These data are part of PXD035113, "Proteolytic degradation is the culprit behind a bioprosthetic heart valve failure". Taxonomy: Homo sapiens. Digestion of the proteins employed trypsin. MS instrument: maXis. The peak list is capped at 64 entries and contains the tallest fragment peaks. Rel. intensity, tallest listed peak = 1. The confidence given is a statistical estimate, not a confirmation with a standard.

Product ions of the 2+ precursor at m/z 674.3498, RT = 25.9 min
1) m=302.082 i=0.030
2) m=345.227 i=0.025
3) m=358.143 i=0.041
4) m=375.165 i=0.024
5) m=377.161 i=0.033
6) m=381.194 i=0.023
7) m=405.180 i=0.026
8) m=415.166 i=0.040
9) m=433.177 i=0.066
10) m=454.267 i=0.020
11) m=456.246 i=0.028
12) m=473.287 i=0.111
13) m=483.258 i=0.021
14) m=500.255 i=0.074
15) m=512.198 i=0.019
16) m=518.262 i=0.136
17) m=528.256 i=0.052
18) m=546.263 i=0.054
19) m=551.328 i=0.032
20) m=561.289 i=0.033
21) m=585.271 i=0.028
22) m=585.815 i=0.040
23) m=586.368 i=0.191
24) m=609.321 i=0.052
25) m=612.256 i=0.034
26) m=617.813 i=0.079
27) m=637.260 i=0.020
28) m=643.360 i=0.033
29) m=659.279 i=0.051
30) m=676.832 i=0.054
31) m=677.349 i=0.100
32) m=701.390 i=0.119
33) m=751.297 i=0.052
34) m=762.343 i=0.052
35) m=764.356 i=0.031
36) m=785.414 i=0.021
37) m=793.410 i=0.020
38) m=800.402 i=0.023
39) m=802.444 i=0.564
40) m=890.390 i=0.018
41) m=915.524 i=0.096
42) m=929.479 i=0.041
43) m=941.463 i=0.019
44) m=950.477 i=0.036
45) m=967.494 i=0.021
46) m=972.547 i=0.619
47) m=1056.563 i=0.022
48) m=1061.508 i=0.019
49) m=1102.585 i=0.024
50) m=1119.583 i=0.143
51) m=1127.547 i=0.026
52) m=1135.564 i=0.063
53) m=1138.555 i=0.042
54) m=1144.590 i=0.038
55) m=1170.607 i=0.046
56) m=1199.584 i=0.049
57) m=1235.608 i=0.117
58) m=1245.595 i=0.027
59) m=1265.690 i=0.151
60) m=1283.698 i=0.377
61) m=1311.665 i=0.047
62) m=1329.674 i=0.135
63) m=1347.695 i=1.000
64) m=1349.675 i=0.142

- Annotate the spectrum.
  345.23 → y3 +GLR
473.29 → y4 +Q
586.37 → y5 +L
701.39 → y6 +D
802.44 → y7 +T
915.52 → y8 +I
972.55 → y9 +G
1119.58 → y10 +M[Oxidation]
617.81 → y11^2 +N[Deamidated]
433.18 → b4
546.26 → b5 +I
762.34 → b7 +TD
785.41 → y7-NH3
585.82 → y11-CH4SO^2
358.14 → b3-H2O
415.17 → b4-H2O
528.26 → b5-H2O
405.18 → a4
518.26 → a5
1347.70 → precursor

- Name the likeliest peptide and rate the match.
  LN[Deamidated]M[Oxidation]GITDLQGLR
Assignment confidence: 99%